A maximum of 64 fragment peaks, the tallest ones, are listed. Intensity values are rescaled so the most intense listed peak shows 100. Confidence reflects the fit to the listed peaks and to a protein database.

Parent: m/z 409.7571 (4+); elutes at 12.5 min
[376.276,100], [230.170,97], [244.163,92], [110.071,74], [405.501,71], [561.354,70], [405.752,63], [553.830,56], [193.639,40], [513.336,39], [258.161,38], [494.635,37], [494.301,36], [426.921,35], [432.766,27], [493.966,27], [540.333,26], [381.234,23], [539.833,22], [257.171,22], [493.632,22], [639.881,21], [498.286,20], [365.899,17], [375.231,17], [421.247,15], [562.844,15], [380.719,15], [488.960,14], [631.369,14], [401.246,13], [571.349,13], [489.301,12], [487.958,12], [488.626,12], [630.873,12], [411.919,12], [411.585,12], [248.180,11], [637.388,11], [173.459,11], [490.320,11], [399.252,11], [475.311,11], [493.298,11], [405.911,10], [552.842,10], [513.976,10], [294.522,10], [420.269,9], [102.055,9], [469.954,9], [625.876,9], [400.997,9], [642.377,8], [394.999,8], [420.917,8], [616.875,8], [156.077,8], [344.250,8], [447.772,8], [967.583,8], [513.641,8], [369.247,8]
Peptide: [TMT6plex]-REPLRLEHK[TMT6plex] (99%)
Mods: a TMT 6/10/11-plex tag on the N-terminus and a TMT 6/10/11-plex tag on K9
Chemical formula: C67[13C]8H128N20[15N]2O18
Theoretical neutral mass: 1634.9986 Da
Mass error: +0.4 ppm
Explained intensity: 55%
Cleavages seen: 6 of 8
Protein match: Stabilizer of axonemal microtubules 1 (SAXO1, Q8IYX7)
Location: 151-159
Neutral mass: 1634.999 Da
Order not fixed by the main ion series: P3-R5
Peak labels: 102.055: immonium E, 110.071: immonium H, 193.639: b1++, 230.170: intact tag, 257.171: y2++, 258.161: b2++, 294.522: b5+++, 375.231: b7+++, 376.276: y1, 405.501: p-NH3++++, 405.752: p-NH3++++ isotope, 420.917: b8+++, 432.766: b5-NH3++, 447.772: y5-NH3++, 498.286: b2-NH3, 513.336: y2, 552.842: y7-NH3++, 553.830: b7-NH3++, 561.354: y7++, 616.875: y8-H2O++, 625.876: y8++, 630.873: b8++, 631.369: b8++ isotope, 642.377: y3

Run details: Sample source (organism): Homo sapiens. Sample details: material: sperm from semen; clinical group: normal. The peptides result from digestion with trypsin. The measurements used Orbitrap Fusion as the mass spectrometer and HCD for fragmentation.